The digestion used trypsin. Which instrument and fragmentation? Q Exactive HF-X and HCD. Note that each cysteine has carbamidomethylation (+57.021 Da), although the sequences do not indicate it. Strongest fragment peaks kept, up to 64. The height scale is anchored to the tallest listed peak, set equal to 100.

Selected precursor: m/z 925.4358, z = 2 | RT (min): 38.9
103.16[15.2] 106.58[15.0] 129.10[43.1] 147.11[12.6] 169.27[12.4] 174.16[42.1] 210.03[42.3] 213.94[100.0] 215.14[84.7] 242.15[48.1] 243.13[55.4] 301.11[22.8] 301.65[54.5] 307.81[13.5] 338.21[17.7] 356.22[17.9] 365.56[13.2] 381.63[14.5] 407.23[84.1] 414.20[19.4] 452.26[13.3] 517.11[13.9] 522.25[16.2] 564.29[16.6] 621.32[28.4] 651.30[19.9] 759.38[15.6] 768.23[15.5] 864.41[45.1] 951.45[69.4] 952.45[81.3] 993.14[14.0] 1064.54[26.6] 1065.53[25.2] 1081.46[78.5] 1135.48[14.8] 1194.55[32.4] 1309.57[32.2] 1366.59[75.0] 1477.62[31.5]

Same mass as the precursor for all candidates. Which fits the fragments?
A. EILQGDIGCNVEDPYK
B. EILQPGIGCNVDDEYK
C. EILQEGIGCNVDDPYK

A
Matching the b and y ions to the spectrum gives 11 for A, 4 for B and 6 for C.

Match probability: 99%
Annotated peaks:
147.11 → y1
407.23 → y3
522.25 → y4
651.30 → y5
864.41 → y7
1081.46 → y9
1194.55 → y10
1309.57 → y11
1366.59 → y12
243.13 → b2
356.22 → b3
129.10 → y1-H2O
1477.62 → y13-NH3
338.21 → b3-H2O
215.14 → a2
242.15 → int LQ
301.11 → int QGD
414.20 → int LQGD